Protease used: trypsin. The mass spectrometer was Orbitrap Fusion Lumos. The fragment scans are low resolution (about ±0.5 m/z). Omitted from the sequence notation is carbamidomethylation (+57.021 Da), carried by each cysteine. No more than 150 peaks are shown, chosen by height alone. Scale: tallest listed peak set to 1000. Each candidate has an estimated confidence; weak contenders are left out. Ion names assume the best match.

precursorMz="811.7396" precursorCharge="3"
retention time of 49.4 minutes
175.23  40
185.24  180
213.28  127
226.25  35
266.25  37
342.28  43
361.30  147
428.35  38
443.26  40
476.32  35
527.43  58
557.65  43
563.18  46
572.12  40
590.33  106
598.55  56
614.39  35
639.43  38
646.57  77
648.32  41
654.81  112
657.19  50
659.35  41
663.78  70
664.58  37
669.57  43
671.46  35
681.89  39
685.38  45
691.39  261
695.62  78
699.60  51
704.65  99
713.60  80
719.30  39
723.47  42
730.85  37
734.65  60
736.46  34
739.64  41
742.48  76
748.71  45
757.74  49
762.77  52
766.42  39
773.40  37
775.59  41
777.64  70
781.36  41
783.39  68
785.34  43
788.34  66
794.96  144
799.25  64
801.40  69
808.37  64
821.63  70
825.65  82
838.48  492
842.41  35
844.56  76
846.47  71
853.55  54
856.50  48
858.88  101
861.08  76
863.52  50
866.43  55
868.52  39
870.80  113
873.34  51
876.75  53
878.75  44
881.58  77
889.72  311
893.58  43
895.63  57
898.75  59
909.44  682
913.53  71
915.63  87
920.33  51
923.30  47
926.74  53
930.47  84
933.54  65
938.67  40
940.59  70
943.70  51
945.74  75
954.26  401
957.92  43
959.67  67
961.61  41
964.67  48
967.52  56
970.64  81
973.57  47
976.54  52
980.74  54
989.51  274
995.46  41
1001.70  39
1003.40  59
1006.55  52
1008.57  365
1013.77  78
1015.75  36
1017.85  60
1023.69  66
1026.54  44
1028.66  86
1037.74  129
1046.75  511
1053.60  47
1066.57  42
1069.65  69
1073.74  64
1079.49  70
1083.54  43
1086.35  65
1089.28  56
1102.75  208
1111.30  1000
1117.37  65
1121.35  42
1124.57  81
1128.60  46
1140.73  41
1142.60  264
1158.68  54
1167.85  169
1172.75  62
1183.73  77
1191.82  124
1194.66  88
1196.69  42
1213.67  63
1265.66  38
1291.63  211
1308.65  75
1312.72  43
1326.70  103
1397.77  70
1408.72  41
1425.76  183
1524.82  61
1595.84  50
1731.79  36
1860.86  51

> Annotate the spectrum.
y1 +R 175.23, y3 +GE 361.30, y4 +D 476.32, y5 +N 590.33, y6 +T 691.39, y7 +F 838.48, y8 +A 909.44, y9 +V 1008.57, y11 +SV 1194.66, y12 +P 1291.63, y15^2 +RTT 825.65, y16^2 +A 861.08, y17^2 +G 889.72, y18^2 +E 954.26, y19^2 +A 989.51, y20^2 +N 1046.75, y21^2 +E 1111.30, y22^2 +L 1167.85, b2 +VL 213.28, b3 +E 342.28, b5 +NA 527.43, b9 940.59, b11 +TT 1142.60, b13 +PS 1326.70, b14 +V 1425.76, b14^2 713.60, b15 +V 1524.82, b16 +A 1595.84, b8-H2O 766.42, b11-H2O 1124.57, b14-H2O^2 704.65, b19-H2O^2 970.64, a2 185.24

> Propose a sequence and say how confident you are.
{"VLENAEGARTTPSVVAFTNDGER": "firm, 99%"}

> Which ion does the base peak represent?
Peak at m/z 1111.30, assigned y21^2: the last 21 residues (ENAEGARTTPSVVAFTNDGER), charge 2+.

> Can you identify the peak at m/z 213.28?
The ion b2 accounts for m/z 213.28: the first 2 residues (VL), charge 1+.

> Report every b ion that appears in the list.
b2, b3, b5, b9, b11, b13, b14, b15 and b16.